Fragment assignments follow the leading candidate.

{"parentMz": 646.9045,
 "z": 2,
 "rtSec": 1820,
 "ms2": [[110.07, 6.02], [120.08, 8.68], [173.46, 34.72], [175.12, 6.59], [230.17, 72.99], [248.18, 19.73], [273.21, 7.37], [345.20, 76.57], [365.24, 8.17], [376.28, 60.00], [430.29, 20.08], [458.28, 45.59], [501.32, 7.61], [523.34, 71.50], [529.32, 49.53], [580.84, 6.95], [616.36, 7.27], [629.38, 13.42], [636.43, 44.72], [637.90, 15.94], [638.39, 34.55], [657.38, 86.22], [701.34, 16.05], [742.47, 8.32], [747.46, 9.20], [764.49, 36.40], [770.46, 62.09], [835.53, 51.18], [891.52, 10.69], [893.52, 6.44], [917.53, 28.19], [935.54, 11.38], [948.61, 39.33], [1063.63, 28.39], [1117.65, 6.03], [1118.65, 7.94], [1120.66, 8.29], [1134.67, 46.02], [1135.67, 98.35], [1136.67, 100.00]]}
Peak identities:
y1 +K(+229.16)	376.28
y2 +F	523.34
y3 +I	636.43
y4 +Q	764.49
y5 +A	835.53
y6 +L	948.61
b1 +(+229.16)-D	345.20
b2 +L	458.28
b3 +A	529.32
b4 +Q	657.38
b5 +I	770.46
b6 +F	917.53
y4-NH3	747.46
a2	430.29
a3	501.32
a4	629.38
a5	742.47
precursor-H2O++	637.90
precursor-NH3++	638.39
immonium F	120.08
tag ion	230.17
Candidate sequences:
1. (+229.16)-DLAQIFK(+229.16) 99%
Modifications: a TMT 6/10/11-plex tag on the N-terminus and a TMT 6/10/11-plex tag on K7; Molecular formula: C55[13C]8H103N11[15N]2O15; Mass error: +3.0 ppm; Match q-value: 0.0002; Protein: Cilia- and flagella-associated protein 69 (CFAP69, A5D8W1); Position in protein: 86-92; Protein's organism: Homo sapiens; Measured neutral mass: 1291.794 Da; Stretches of unproven order: none

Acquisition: Taxon: Homo sapiens. Recorded for this sample: material: sperm from semen; clinical group: normal. The proteins had been digested by trypsin. Instrument: Orbitrap Fusion; fragmentation: HCD.